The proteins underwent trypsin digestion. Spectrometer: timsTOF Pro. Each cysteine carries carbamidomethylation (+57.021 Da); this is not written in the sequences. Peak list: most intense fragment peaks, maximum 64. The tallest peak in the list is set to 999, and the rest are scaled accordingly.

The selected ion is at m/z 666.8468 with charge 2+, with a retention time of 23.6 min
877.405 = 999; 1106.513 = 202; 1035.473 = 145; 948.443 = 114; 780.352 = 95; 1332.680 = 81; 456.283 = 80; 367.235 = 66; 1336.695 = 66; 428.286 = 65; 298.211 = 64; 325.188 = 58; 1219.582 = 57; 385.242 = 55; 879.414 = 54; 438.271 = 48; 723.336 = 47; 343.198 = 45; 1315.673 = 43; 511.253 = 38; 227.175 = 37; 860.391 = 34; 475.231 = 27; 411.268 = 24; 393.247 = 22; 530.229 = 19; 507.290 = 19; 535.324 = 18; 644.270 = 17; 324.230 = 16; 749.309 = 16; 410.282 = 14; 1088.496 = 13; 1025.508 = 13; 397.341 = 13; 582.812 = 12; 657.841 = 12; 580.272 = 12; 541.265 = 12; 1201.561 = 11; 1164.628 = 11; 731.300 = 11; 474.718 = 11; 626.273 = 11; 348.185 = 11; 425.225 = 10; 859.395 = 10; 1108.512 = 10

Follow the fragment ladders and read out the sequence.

Neutral mass 1331.679 Da (precursor m/z 666.8468, 2+).

y series (read from the C-terminus; start 19.018, water plus a proton):
y(n) 348.185: +329.167 = an unassigned stretch
y(n) 511.253: +163.068 = Y
y(n) 626.273: +115.020 = D
y(n) 723.336: +97.063 = P
y(n) 780.352: +57.016 = G
y(n) 877.405: +97.053 = P
y(n) 948.443: +71.038 = A
y(n) 1035.473: +87.030 = S
y(n) 1106.513: +71.040 = A
y(n) 1219.582: +113.069 = L/I
From the last y ion to the whole peptide (MH+): 113.10 = L/I

The b series is read from the N-terminus and starts from a proton (1.007):
b2 227.175: +226.168 = maybe L/I + L/I
b3 298.211: +71.036 = A
b4 385.242: +87.031 = S
b5 456.283: +71.041 = A

Result: LLASAPGPDY[329.167 Da], incomplete where a mass is shown. Mass does not tell L from I, so L stands for either.

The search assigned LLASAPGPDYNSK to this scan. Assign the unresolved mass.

NSK weighs 329.170, for the gap of 329.167.
The whole peptide comes to 1331.672 Da, against 1331.679 measured.

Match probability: 99%
Explained peaks: 227.175 b2 | 298.211 b3 | 343.198 internal LASA | 348.185 y3 | 367.235 b4-H2O | 385.242 b4 | 428.286 a5 | 438.271 b5-H2O | 456.283 b5 | 474.718 y9^2 | 511.253 y4 | 535.324 b6-H2O | 626.273 y5 | 644.270 internal PGPDYN | 657.841 prec-H2O^2 | 723.336 y6 | 780.352 y7 | 859.395 y8-H2O | 860.391 y8-NH3 | 877.405 y8 | 948.443 y9 | 1035.473 y10 | 1088.496 y11-H2O | 1106.513 y11 | 1201.561 y12-H2O | 1219.582 y12 | 1332.680 prec